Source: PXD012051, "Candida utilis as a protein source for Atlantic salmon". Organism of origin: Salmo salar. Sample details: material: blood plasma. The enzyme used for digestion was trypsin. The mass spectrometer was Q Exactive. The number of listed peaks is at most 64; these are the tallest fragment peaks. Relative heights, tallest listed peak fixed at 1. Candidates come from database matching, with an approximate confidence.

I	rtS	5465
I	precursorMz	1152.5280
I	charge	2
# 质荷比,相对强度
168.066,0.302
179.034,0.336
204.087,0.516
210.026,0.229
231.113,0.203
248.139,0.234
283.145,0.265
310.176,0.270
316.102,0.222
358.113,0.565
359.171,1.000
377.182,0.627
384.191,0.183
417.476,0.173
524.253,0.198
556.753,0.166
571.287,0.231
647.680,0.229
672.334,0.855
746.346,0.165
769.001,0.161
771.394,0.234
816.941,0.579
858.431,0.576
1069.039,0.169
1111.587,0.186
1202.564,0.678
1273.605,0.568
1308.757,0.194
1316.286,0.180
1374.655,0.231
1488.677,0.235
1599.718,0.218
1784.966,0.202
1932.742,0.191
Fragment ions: 310.176 [y(2) +YK], 571.287 [y(4) +NF], 672.334 [y(5) +T], 771.394 [y(6) +V], 858.431 [y(7) +S], 1202.564 [y(10) +TEN], 1273.605 [y(11) +A], 1374.655 [y(12) +T], 1488.677 [y(13) +N], 377.182 [b(3) +FTQ], 524.253 [b(4) +F], 1599.718 [y(14)-H2O], 231.113 [b(2)-H2O], 359.171 [b(3)-H2O]
ID: FTQFYENTATENSVTNFYK
How sure: confident, 99%
PTMs: none; Formula: C105H146N24O35; Calculated monoisotopic mass: 2303.0382 Da; Backbone bonds with an ion: 11 of 18; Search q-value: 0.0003; Species: Salmo salar; Neutral mass: 2303.041 Da; Order not shown by the fragments: F1-Q3, Y5-E6, T10-N12, N16-F17, Y18-K19